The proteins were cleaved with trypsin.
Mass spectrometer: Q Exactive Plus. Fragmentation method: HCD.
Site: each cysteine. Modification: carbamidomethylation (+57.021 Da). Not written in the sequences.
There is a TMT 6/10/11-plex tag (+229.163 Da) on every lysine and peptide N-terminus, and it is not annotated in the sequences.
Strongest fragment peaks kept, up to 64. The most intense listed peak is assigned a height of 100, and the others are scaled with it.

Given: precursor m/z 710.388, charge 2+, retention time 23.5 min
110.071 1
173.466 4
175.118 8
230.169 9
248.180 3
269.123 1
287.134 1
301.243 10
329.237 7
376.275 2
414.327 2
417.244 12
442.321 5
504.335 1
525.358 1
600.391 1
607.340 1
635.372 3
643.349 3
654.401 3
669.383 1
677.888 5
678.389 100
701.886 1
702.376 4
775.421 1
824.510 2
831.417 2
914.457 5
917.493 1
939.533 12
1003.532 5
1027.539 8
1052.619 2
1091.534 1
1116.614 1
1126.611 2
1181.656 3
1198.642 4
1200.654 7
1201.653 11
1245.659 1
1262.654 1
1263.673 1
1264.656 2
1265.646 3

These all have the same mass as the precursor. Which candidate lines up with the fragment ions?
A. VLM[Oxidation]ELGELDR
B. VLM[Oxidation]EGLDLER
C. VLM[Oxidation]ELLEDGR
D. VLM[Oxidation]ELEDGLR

(B)

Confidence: 99%
Labelled peaks:
* 175.12 = y1+
* 230.17 = intact tag
* 287.13 = y2-NH3+
* 301.24 = a1+
* 329.24 = b1+
* 414.33 = a2+
* 417.24 = y3+
* 442.32 = b2+
* 525.36 = b3-CH4SO+
* 654.40 = b4-CH4SO+
* 678.39 = precursor-CH4SO++
* 702.38 = y6+
* 775.42 = b5+
* 824.51 = b6-CH4SO+
* 831.42 = y7+
* 914.46 = y8-CH4SO+
* 939.53 = b7-CH4SO+
* 1003.53 = b7+
* 1027.54 = y9-CH4SO+
* 1052.62 = b8-CH4SO+
* 1091.53 = y9+
* 1116.61 = b8+
* 1181.66 = b9-CH4SO+
* 1245.66 = b9+